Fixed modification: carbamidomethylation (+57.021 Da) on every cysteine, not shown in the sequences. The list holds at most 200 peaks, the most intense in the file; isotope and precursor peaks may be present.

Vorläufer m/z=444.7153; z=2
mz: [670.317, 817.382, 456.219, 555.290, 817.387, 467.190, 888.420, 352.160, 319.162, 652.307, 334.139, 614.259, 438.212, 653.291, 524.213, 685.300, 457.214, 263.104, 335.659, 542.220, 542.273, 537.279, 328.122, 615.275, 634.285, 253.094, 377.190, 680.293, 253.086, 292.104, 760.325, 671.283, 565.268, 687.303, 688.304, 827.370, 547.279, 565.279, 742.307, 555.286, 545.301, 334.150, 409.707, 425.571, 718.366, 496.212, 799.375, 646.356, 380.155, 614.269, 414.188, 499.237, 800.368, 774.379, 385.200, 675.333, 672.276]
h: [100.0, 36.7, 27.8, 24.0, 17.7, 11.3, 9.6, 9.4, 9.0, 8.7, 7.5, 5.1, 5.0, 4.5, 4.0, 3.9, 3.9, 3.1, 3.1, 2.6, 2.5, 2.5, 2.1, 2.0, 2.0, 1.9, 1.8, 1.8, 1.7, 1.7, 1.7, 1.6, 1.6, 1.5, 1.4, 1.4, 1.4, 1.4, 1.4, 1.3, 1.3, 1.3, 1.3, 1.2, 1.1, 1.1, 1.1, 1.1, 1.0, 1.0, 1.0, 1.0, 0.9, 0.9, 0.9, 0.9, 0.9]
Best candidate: AFDVHDGK
P(correct): 0.99
Runners-up: none found
Matched intensity: 78% | Bond coverage: 7 of 7 | Residues whose order the peaks leave open: none
Interpreted peaks:
  253.09 int HD
  263.10 int FD
  319.16 y3
  334.14 b3
  334.15 b6-H2O++
  335.66 y6++
  352.16 int DVH
  438.21 y4-H2O
  456.22 y4
  467.19 int DVHD
  537.28 y5-H2O
  555.29 y5
  652.31 y6-H2O
  653.29 y6-NH3
  670.32 y6
  685.30 b6
  742.31 b7
  799.38 y7-H2O
  800.37 y7-NH3
  817.38 y7
  888.42 precursor

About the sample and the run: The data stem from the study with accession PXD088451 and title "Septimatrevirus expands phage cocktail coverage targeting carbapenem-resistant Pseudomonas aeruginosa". Digestion enzyme: trypsin. Tandem mass spectra were obtained on timsTOF HT.